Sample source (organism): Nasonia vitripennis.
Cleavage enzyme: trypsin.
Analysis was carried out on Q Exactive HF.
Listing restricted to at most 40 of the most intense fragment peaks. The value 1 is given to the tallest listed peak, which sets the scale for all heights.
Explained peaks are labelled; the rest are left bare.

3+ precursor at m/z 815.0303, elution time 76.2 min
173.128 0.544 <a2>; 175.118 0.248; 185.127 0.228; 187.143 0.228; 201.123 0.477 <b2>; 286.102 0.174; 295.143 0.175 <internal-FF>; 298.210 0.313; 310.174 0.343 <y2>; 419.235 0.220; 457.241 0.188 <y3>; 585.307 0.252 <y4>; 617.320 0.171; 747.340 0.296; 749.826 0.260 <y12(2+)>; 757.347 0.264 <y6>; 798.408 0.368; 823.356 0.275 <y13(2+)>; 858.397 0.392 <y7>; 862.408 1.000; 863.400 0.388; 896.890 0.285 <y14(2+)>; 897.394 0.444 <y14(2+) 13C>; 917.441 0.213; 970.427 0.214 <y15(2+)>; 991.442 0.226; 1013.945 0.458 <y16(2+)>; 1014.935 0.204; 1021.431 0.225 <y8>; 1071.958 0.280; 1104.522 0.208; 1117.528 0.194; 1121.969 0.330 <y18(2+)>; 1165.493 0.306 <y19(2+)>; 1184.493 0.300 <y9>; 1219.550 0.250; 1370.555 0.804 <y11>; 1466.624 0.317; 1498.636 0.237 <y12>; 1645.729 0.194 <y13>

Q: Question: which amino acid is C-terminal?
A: The residue is lysine (K).

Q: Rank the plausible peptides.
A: LSTDSFFFKGEYM(diox)TGDQFYK [0.90]

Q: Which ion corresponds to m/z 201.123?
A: That's b2 at m/z 201.123, in other words the first 2 residues (LS), charge 1+.

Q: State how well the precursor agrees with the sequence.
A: The theoretical m/z is 815.0315, which gives an error of -1.4 ppm.

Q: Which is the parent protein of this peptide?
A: Uncharacterized protein (100118531, A0A7M6UVR8), residues 573 to 592; the same sequence is also encoded elsewhere (other genes: 1).

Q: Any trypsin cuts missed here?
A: The count is 1, after K9.